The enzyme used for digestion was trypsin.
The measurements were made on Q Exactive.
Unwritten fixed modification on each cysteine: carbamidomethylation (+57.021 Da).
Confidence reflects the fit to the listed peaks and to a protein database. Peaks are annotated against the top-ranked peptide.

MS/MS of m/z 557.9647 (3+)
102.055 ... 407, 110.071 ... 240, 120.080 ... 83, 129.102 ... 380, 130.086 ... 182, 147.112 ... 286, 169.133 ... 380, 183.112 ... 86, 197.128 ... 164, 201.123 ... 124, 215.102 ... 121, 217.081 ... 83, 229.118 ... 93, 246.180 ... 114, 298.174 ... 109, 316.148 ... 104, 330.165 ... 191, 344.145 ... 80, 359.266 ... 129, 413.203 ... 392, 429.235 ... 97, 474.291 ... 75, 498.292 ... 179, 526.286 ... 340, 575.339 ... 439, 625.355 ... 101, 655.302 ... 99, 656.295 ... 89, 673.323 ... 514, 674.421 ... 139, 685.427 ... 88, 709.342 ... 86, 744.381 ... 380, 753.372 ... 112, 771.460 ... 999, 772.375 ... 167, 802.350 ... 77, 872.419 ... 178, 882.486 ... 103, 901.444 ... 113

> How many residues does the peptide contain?
Number of residues: 15.

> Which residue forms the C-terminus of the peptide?
Lysine, symbol K.

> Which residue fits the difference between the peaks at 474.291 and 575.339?
Spacing 101.048 -> threonine (T), residue mass 101.048.

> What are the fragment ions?
102.055 imm. E, 129.102 b2^2, 130.086 y1-17, 147.112 y1, 169.133 internal PV-28, 183.112 internal VT-18, 197.128 internal PV, 201.123 internal VT, 217.081 internal TD, 229.118 internal EV, 246.180 y2, 298.174 internal PVT, 316.148 internal VTD, 330.165 internal TDL, 359.266 y3, 413.203 internal PVTD, 429.235 internal VTDL, 474.291 y4, 526.286 internal PVTDL, 575.339 y5, 625.355 internal PVTDLV, 655.302 b6-18, 656.295 b6-17, 673.323 b6, 771.460 y7, 772.375 b7, 882.486 y8-18

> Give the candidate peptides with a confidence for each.
#1 KKDN(deam)GEVEPVTDLVK, probability 0.85

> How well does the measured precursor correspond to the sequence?
A theoretical m/z of 557.9648 puts the error at -0.2 ppm.

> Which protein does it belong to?
Lipoprotein (HMPREF9195_01444, A0AA87NQL0, Treponema medium), residues 596 to 610.

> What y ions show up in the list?
y1, y2, y3, y4, y5 and y7.